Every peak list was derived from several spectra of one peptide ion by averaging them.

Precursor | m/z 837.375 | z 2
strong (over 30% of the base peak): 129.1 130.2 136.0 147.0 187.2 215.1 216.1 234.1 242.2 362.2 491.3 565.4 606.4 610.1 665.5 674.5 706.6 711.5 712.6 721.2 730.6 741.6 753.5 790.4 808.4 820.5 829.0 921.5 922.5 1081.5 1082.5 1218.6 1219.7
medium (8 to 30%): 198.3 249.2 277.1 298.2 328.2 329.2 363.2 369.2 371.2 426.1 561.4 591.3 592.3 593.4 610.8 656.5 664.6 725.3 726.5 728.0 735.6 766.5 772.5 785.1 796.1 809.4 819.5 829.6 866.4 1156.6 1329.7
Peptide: DVLQHC[Carbamidomethyl]LSDDEGASK (99%)
Chemical formula: C67H108N20O28S; Share of listed intensity explained: 46%
Peak labels: y2 = 234.1, y4 = 362.2, y5 = 491.3, y6 = 606.4, y7 = 721.2, y8 = 808.4, y9 = 921.5, y10 = 1081.5, y11 = 1218.6, y11^2 = 610.1, y13^2 = 730.6, b2 = 215.1, b3 = 328.2, b5 = 593.4, b6 = 753.5, b7 = 866.4, b10^2 = 592.3, y1-H2O = 129.1, a2 = 187.2, a5 = 565.4, y8+i = 809.4, y9+i = 922.5, y10+i = 1082.5

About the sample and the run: Sampled organism(s): Zea mays. Precursors were fragmented using HCD. Expect fragment mass errors of up to 0.5 m/z.